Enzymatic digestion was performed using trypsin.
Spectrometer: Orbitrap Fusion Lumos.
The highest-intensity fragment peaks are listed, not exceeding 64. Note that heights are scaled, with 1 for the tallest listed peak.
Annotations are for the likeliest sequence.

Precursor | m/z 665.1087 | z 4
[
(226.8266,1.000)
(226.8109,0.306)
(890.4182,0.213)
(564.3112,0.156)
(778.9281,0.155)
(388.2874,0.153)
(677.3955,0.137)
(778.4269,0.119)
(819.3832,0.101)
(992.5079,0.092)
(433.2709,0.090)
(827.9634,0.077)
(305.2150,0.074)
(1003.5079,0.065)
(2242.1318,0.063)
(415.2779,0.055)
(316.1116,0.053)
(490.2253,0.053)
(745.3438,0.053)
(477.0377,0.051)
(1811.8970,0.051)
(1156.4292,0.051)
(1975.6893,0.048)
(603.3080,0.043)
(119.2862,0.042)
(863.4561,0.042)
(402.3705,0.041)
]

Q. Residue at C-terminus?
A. R (arginine).

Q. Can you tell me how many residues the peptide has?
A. 18 residues long.

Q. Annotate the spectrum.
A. 490.23 y4, 603.31 y5 +L, 819.38 y7 +SE, 890.42 y8 +A, 1003.51 y9 +I, 433.27 b1 +(+304.21)-Q, 564.31 b2 +M, 677.40 b3 +L, 863.46 b5 +GE, 992.51 b6 +E, 778.43 b8++ +MK(+304.21), 827.96 b9++ +V, 316.11 int(GEE), 305.22 cleaved tag, 778.93 b8++ 13C

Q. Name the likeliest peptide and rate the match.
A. (+304.21)-QMLGEEMK(+304.21)VIASELGEER (99%)